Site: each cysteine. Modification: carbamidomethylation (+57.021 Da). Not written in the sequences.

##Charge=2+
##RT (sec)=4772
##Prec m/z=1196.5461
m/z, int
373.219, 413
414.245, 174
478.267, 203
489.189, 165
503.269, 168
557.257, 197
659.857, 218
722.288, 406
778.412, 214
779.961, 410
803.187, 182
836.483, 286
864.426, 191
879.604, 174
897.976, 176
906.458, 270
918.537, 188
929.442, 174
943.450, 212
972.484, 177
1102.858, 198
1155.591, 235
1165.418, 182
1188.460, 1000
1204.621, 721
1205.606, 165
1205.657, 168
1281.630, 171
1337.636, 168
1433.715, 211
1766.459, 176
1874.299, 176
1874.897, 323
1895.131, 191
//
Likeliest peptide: ESDWGFTSFMPLSELYEPTR
Confidence in the match: 0.90
Lower-ranked matches: -
Modifications: none | Elemental formula: C109H154N24O35S | Monoisotopic mass: 2391.0729 Da | Precursor error: +2.0 ppm | Matched intensity: 37% | Bond coverage: 5 of 19 | Measured neutral mass: 2391.078 Da
Peak identities:
mz,ion
373.219,y3+
722.288,b6+
778.412,y6+
929.442,y16-NH3++
1188.460,b10+
1204.621,y10+
1874.897,y16+

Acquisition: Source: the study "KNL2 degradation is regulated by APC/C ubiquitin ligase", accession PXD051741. The sample comes from Arabidopsis thaliana. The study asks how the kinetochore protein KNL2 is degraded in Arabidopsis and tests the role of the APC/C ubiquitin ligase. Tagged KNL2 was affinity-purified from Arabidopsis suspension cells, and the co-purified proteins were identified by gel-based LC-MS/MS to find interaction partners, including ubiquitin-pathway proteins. Sample conditions: extract: IgG bead affinity purification, in-gel tryptic digest. Protease: trypsin. Data acquired on maXis.